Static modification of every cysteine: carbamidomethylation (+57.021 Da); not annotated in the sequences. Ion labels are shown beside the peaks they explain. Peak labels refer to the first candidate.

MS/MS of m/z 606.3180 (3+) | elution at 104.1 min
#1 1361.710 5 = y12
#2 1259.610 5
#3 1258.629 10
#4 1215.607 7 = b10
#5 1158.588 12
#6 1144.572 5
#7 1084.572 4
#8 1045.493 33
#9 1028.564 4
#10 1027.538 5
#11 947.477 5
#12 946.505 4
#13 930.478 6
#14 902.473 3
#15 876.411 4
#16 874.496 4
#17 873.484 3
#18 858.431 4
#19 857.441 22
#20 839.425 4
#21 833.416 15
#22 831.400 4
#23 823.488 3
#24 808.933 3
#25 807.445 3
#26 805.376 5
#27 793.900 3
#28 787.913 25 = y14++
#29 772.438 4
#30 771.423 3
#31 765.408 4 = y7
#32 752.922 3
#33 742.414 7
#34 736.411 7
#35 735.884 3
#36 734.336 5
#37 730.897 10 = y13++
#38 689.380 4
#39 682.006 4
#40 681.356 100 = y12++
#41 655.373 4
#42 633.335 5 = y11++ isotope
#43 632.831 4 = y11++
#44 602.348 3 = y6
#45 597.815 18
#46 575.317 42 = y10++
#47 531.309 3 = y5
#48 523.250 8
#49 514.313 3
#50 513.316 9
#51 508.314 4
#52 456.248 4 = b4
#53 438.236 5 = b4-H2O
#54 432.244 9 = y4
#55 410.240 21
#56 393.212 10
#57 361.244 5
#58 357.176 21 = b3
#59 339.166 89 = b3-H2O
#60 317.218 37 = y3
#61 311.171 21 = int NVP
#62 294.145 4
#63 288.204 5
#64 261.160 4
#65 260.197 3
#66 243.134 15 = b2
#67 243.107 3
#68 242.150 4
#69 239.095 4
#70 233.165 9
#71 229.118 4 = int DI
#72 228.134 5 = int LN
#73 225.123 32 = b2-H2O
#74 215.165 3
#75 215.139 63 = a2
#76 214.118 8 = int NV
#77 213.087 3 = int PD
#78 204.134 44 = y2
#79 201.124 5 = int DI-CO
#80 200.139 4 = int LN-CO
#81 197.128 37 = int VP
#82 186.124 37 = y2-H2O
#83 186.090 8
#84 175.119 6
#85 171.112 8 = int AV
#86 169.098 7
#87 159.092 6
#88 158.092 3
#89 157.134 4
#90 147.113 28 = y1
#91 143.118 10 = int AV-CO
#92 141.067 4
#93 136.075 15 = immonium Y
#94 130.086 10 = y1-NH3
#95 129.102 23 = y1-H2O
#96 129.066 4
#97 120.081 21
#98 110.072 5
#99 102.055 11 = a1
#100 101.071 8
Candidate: ELNVPDIRDYAVDIGK (prob. 99%)
PTMs: none
Cleavages seen: 12 of 15
Residues whose order the peaks leave open: E1-L2, I7-D9
Further peaks fit a co-eluting peptide: QGGIDSFFTIK, charge 2, m/z 606.82; its peaks: b3 243.107, y2 260.197, y3 361.244, y4 508.314, y6 742.414, y7 857.441, y10 1084.572

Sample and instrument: The protease here was trypsin. The spectra come from Orbitrap Exploris 480, and fragmentation was by HCD.